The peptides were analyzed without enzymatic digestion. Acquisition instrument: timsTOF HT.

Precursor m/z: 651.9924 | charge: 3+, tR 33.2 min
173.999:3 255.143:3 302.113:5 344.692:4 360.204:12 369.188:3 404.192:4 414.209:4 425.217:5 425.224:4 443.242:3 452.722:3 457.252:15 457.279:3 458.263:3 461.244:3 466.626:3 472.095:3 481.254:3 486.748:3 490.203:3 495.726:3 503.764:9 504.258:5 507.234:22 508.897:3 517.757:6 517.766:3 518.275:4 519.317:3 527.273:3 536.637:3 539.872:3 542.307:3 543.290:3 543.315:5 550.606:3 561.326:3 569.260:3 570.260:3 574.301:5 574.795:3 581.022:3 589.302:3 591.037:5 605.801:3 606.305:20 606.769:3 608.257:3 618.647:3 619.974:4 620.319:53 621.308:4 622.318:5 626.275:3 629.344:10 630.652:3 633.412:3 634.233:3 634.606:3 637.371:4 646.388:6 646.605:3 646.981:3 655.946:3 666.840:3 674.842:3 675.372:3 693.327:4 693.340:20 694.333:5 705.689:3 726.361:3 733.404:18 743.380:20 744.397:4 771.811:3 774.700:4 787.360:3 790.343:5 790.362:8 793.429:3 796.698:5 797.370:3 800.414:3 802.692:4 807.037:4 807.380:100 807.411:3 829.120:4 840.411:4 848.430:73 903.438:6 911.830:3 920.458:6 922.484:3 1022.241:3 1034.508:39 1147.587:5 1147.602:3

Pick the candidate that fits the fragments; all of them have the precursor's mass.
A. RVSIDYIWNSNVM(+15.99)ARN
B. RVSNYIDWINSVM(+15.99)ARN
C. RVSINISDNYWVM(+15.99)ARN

RVSNYIDWINSVM(+15.99)ARN, choice B.

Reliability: 99%
Explained peaks: y7+ at 807.380; b7+ at 848.430; b5+ at 620.319; b8+ at 1034.508; y4+ at 507.234; y5+ at 606.305; y6+ at 693.340; y7-CH4SO+ at 743.380; b6+ at 733.404; b4+ at 457.252; y3+ at 360.204; b8++ at 517.757; y8+ at 920.458; y8-NH3+ at 903.438; b9++ at 574.301; b10-H2O++ at 622.318; b9+ at 1147.587; y7-NH3+ at 790.343; internal-DW at 302.113; y7++ at 404.192; b11++ at 674.842; y4-NH3+ at 490.203; y5-CH4SO+ at 542.307; y13-H2O++ at 797.370